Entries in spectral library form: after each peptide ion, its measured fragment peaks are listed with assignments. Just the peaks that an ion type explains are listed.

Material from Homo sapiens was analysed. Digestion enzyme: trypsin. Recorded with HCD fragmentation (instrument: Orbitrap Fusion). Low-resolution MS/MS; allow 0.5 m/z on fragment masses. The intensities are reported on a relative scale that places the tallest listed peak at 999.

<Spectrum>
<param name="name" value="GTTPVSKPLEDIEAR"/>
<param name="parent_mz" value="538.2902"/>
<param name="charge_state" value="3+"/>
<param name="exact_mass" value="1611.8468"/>
<mz>942.5 452.1 943.5 471.9 246.2 603.3 159.0 629.1 488.3 845.4 175.1 579.3 732.4 604.4</mz>
<abundance>999 874 631 611 374 366 317 312 268 256 243 241 213 176</abundance>
<ann>"y8" "y12+++" "y8 iso1" "y8++" "y2" "y5" "b2" "y11++" "y4" "y7" "y1" "y10++" "y6" "y5 iso1"</ann>
</Spectrum>
Est. probability: 99%